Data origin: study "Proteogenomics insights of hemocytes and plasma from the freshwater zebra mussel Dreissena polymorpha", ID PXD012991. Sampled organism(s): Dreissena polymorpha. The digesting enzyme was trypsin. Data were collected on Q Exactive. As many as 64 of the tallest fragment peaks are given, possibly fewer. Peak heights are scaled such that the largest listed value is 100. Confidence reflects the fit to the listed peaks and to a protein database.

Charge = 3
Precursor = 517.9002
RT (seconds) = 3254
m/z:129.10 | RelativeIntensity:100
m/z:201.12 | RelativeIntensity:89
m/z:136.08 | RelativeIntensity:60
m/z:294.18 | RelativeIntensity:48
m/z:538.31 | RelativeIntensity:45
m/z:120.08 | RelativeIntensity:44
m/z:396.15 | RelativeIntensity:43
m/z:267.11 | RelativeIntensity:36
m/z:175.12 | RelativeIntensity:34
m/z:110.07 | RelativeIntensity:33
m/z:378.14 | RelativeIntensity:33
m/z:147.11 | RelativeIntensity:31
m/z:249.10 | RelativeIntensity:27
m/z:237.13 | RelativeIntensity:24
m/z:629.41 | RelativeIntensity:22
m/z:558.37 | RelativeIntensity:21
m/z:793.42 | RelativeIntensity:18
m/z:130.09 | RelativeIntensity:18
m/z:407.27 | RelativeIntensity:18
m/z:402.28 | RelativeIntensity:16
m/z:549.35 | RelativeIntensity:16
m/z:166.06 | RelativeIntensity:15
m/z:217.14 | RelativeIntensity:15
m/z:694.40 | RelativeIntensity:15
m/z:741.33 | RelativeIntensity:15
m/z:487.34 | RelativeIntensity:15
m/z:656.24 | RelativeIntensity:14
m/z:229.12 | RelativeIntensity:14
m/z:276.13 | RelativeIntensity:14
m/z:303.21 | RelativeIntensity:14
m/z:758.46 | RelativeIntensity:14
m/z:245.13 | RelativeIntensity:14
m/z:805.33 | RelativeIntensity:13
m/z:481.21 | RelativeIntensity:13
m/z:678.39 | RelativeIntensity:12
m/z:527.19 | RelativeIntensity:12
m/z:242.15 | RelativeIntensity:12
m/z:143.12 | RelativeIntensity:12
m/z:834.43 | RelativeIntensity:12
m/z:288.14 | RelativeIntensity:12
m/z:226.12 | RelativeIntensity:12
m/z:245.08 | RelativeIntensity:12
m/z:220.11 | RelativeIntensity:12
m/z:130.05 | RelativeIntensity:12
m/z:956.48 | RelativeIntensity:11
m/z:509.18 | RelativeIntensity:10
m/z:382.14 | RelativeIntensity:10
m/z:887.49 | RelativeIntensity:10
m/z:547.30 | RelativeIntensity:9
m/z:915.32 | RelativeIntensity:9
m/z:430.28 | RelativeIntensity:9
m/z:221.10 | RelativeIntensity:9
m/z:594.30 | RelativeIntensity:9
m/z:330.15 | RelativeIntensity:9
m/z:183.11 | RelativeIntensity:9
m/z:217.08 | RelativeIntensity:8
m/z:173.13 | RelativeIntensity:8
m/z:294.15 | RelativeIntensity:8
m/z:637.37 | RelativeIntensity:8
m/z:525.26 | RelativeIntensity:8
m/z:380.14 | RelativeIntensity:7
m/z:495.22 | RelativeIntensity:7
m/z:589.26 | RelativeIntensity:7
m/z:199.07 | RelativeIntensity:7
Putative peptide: EHEMESDGVMLFK
Match probability: 99%
Not ruled out: nothing close
Formula: C66H102N16O23S2
Calculated mass: 1550.6745 Da
Precursor mass error: +2.7 ppm
Intensity explained: 44%
Backbone bonds with an ion: 10 of 12
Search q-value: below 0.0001
Source protein: Protein disulfide-isomerase (DPMN_032325, A0A9D4M3R1)
Protein positions: 192-204
Protein's organism: Dreissena polymorpha
Observed mass: 1550.679 Da
Order not shown by the fragments: E1-H2, S6-D7
Peak identities: immonium H 110.07, immonium F 120.08, y_1-18 129.10, y_1-17 130.09, y_1 147.11, b_2-18 249.10, b_2 267.11, internal GVM 288.14, y_2 294.18, b_3-18 378.14, b_3 396.15, y_3 407.27, b_4-18 509.18, b_4 527.19, y_4 538.31, y_5 637.37, b_5 656.24, y_6 694.40, b_8 915.32